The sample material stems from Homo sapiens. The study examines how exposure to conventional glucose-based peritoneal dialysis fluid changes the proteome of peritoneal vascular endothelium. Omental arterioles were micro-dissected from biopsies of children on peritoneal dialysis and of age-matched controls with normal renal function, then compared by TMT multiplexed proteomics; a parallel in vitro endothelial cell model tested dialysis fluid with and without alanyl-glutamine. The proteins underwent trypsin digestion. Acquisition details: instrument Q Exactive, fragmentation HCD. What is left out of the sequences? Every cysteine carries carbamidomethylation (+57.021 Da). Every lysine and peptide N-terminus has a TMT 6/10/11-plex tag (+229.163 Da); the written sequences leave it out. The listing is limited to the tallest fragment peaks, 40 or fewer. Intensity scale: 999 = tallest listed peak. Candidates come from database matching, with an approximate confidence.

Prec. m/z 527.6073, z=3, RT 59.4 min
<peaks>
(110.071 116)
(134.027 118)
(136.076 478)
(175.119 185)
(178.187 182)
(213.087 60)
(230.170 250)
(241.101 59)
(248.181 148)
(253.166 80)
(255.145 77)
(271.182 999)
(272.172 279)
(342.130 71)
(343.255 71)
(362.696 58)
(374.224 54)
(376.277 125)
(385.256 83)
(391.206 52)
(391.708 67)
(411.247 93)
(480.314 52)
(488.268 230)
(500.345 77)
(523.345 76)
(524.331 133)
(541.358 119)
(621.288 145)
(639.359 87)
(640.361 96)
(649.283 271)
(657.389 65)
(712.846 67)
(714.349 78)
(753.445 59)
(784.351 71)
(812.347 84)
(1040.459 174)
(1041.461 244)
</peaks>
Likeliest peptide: SGN(+0.98)CYLDIRPR (high, 90%)
Modified residues: deamidation on N3 | Error: +1.3 ppm | Matched intensity: 61% | Cleavages seen: 6 of 10 | Protein match: Fibrillin-1 (FBN1, P35555) | Protein positions: 1531-1541 | Species: Homo sapiens | Precursor neutral mass: 1579.800 Da | Order not shown by the fragments: S1-G2, N3-C4, L6-D7, I8-R9
Annotated peaks:
136.076  imm Y
175.119  y1
230.170  intact tag
255.145  y2-NH3
271.182  y4²⁺
272.172  y2
374.224  b2
411.247  y3-NH3
523.345  y4-H2O
524.331  y4-NH3
541.358  y4
621.288  a4
639.359  y5-NH3
649.283  b4
784.351  a5
812.347  b5
1040.459  b7